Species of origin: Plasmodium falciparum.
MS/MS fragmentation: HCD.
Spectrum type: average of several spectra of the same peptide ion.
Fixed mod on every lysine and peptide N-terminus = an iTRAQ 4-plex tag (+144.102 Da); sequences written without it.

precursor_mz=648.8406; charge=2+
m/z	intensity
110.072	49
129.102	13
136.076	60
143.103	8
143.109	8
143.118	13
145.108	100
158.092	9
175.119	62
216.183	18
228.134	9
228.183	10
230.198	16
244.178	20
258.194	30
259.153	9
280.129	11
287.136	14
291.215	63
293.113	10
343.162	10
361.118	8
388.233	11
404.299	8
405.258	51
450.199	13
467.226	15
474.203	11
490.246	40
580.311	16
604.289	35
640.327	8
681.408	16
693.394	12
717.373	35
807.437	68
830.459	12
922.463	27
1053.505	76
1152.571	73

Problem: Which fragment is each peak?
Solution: imm. Y = 136.076, cleaved tag = 145.108, y1-NH3 = 158.092, y1 = 175.119, a1 = 216.183, internal-NL = 228.134, b1 = 244.178, y2-NH3 = 287.136, internal-YE = 293.113, internal-DNL = 343.162, internal-MDN = 361.118, y3-NH3 = 450.199, y3 = 467.226, internal-MDNL = 474.203, b3 = 490.246, y4 = 580.311, b4 = 604.289, p-NH3^2+ = 640.327, y5 = 693.394, b5 = 717.373, y6 = 807.437, b6 = 830.459, y7 = 922.463, y8 = 1053.505

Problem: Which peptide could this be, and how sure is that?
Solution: VMDNLIYER, probability 0.99

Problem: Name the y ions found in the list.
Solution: y1, y3, y4, y5, y6, y7 and y8.

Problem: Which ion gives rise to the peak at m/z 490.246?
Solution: mz=490.246; ion=b3; description=the first 3 residues (VMD), charge 1+

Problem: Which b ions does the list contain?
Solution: b1, b3, b4, b5 and b6.